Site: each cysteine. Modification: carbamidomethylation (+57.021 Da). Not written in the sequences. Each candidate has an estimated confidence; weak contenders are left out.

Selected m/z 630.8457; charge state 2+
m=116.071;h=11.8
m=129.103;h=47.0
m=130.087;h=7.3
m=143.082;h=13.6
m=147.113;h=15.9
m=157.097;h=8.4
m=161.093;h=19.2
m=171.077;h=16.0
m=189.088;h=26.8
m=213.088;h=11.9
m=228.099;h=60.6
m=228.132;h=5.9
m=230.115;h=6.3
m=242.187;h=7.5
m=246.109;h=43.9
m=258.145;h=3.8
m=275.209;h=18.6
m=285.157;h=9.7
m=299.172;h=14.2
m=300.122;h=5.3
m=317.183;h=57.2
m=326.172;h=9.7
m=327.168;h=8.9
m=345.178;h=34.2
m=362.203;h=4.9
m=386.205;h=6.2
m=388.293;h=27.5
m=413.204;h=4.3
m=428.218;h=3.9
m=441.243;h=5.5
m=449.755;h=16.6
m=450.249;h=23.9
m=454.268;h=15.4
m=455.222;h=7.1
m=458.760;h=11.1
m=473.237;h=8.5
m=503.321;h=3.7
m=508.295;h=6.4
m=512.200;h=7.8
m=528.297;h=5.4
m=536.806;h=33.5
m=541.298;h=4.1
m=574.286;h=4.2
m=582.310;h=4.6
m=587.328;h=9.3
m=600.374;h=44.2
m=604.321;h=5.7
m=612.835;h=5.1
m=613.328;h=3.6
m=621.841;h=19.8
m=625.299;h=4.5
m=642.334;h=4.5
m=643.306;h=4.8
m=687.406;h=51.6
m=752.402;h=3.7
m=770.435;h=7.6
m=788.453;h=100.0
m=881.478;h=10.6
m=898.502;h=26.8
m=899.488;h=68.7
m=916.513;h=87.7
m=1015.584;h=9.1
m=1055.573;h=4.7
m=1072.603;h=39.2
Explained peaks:
y1-H2O 129.103
y1-NH3 130.087
y1 147.113
internal GV 157.097
a2 161.093
b2-H2O 171.077
b2 189.088
internal PD 213.088
b3-H2O 228.099
internal QT 230.115
internal LK 242.187
b3 246.109
internal TGV 258.145
y2 275.209
internal GVQ 285.157
internal SPD 300.122
a4 317.183
internal PDL 326.172
b4-H2O 327.168
b4 345.178
internal TGVQ 386.205
y3 388.293
internal SPDL 413.204
y8-H2O 2+ 449.755
y8-NH3 2+ 450.249
internal PDLK 454.268
b5-H2O 455.222
y8 2+ 458.760
b5 473.237
y4 503.321
y9 2+ 508.295
y10-NH3 2+ 528.297
y10 2+ 536.806
b6 574.286
y11 2+ 587.328
y5 600.374
precursor-H2O 2+ 621.841
b7-H2O 643.306
y6 687.406
y7 788.453
y8-H2O 898.502
y8-NH3 899.488
y8 916.513
y9 1015.584
y10-NH3 1055.573
y10 1072.603
Putative peptide: STGVQTSPDLKK [99%]
Modifications: none
Intensity explained: 90%
Taxon: Homo sapiens
Measured neutral mass: 1259.677 Da
Order taken from the database: none

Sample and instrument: Derived from Homo sapiens. Cleavage enzyme: trypsin. Precursor fragmentation: HCD.